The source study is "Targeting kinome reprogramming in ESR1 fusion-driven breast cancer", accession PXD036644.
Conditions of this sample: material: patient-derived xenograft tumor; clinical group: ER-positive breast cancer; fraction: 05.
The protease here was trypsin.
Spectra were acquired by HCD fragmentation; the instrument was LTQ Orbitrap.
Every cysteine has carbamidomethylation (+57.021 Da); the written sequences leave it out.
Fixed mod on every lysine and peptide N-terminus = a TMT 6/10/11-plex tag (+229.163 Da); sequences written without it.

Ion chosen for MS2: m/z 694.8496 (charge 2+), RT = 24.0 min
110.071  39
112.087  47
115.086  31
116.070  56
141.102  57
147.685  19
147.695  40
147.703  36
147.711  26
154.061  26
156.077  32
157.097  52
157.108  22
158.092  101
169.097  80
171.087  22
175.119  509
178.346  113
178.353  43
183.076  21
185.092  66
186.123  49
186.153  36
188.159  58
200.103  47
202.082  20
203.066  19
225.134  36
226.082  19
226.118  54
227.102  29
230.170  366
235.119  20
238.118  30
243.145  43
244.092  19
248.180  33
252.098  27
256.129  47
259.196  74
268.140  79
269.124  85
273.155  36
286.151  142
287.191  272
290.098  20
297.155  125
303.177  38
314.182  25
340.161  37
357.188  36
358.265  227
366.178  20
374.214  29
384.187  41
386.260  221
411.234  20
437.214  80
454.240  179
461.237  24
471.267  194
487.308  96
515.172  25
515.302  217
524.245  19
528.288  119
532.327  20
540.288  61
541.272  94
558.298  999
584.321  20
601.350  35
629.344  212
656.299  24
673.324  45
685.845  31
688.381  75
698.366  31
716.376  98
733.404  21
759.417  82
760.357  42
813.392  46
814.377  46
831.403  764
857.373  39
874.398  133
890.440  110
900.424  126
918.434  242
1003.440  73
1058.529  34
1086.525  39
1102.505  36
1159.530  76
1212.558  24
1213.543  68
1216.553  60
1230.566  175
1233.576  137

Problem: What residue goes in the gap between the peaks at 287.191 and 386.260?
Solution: Measured gap 99.069 versus residue mass 99.068: a match to valine (V).

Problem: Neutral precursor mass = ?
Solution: 1387.685 Da; that is (m/z − 1.00728) times 2.

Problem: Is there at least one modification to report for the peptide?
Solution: Modifications to report: none.

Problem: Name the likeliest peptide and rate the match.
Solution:
1) GVENSDSPAQR (prob. 0.99)

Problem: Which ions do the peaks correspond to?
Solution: y1 at 175.119, y2 at 303.177, y3 at 374.214, y4 at 471.267, y5 at 558.298, y6 at 673.324, y7 at 760.357, y8 at 874.398, y9 at 1003.440, y10 at 1102.505, b1 at 287.191, b2 at 386.260, b3 at 515.302, b4 at 629.344, b5 at 716.376, b6 at 831.403, b7 at 918.434, b9 at 1086.525, y1-H2O at 157.108, y1-NH3 at 158.092, y2-NH3 at 286.151, y3-NH3 at 357.188, y4-NH3 at 454.240, y5-H2O at 540.288, y5-NH3 at 541.272, y6-NH3 at 656.299, y8-NH3 at 857.373, b5-H2O at 698.366, b6-H2O at 813.392, b6-NH3 at 814.377, b7-H2O at 900.424, a1 at 259.196, a2 at 358.265, a3 at 487.308, a4 at 601.350, a5 at 688.381, a7 at 890.440, a9 at 1058.529, p-H2O++ at 685.845, PA-CO internal at 141.102, SP-CO internal at 157.097, PA internal at 169.097, SP internal at 185.092, AQ internal at 200.103, NS internal at 202.082, SD internal at 203.066, EN-H2O internal at 226.082, SPA-H2O internal at 238.118, EN internal at 244.092, SPA internal at 256.129, SDS internal at 290.098, PAQ internal at 297.155, SPAQ internal at 384.187, immonium R-NH3 at 112.087, tag ion at 230.170